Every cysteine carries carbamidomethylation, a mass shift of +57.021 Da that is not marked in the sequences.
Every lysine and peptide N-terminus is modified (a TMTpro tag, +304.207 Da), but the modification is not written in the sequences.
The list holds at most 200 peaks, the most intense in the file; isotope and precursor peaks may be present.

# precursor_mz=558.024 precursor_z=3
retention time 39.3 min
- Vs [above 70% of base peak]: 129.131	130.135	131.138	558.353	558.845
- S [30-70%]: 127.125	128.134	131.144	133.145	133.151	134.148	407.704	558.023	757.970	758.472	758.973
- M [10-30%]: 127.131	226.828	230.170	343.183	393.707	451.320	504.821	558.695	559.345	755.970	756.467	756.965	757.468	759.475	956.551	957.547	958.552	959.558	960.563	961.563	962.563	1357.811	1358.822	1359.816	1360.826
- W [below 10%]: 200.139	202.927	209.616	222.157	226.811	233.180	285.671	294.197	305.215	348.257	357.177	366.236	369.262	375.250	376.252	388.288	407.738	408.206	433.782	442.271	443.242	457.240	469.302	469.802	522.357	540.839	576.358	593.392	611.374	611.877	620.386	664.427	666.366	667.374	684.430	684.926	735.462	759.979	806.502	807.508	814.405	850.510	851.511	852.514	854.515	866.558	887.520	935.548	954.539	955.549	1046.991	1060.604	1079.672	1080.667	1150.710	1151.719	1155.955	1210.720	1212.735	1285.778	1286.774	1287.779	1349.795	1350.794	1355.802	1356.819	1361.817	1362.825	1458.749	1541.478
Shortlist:
1. KEAAAAAK, firm, 99%
Chemical formula: C56[13C]21H133N13[15N]6O20
Bond coverage: 7 of 7
Organism: Bdellovibrio bacteriovorus
Precursor neutral mass: 1671.050 Da
Peak identities:
451.320,y1
522.357,y2
593.392,y3
664.427,y4
735.462,y5
806.502,y6
935.548,y7
369.262,b1^2
866.558,b2
433.782,b2^2
469.302,b3^2
504.821,b4^2
1079.672,b5
1150.710,b6
611.374,b7^2
558.023,parent^3
305.215,cleaved tag
127.125,reporter
127.131,reporter
128.134,reporter
129.131,reporter
130.135,reporter
131.138,reporter
131.144,reporter
133.145,reporter
133.151,reporter
134.148,reporter
469.802,b3^2 iso1
611.877,b7^2 iso1
807.508,y6 iso1
1080.667,b5 iso1
1151.719,b6 iso1

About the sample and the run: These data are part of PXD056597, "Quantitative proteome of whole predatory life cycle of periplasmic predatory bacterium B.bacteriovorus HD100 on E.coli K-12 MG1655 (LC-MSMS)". organism=Bdellovibrio bacteriovorus HD100. Conditions of this sample: strain: HD100 and K-12 MG1655; material: cell pellet; genotype: wild type; medium: Ca/HEPES buffer. Enzyme used for proteolysis: trypsin. These spectra were measured on Orbitrap Fusion Lumos.